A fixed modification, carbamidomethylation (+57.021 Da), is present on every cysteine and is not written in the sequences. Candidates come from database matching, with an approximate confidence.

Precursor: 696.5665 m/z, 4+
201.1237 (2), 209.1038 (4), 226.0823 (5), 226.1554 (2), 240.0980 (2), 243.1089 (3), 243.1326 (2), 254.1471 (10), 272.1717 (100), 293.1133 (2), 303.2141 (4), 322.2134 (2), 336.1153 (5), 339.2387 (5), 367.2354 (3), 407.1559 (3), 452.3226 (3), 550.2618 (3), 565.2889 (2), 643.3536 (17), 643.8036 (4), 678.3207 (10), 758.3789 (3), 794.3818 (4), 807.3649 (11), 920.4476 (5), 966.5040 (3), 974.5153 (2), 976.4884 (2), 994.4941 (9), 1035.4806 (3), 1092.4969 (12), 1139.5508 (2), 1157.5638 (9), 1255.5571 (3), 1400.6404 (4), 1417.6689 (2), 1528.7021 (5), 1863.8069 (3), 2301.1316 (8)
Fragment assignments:
272.1717 → y2
550.2618 → y4
678.3207 → y5
807.3649 → y6
920.4476 → y7
1035.4806 → y8
1092.4969 → y9
1255.5571 → y10
209.1038 → b2
794.3818 → b7
994.4941 → b9
1157.5638 → b10
643.8036 → b11++
1400.6404 → b12
1528.7021 → b13
1863.8069 → b16
976.4884 → b9-H2O
1139.5508 → b10-H2O
966.5040 → a9
201.1237 → SL internal
243.1089 → NQ internal
243.1326 → LE internal
293.1133 → YE internal
407.1559 → YEN internal
Proposed peptide: HAEKQAESLYENQYGDLEQYDPR (confidence 99%)
Formula: C120H175N33O44 | Theoretical neutral mass: 2782.2471 Da | Mass error: -3.7 ppm | Share of listed intensity explained: 74% | Backbone bonds with an ion: 14 of 22 | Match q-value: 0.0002 | Protein's organism: Verticillium dahliae | Precursor neutral mass: 2782.237 Da | Stretches of unproven order: H1-A2, E3-E7, S8-L9, Y20-D21, P22-R23

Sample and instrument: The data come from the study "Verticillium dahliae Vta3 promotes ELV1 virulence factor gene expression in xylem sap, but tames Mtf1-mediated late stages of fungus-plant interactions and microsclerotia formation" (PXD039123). Sampled organism(s): Verticillium dahliae JR2. Sample details: strain: JR2; material: mycelium; medium: potato dextrose medium; time: 5 days growth; extract: GFP-Trap pull-down eluate. The protease used was trypsin. Data were collected on Q Exactive HF. Fragment peaks have been charge-reduced to 1+ wherever their charge could be determined.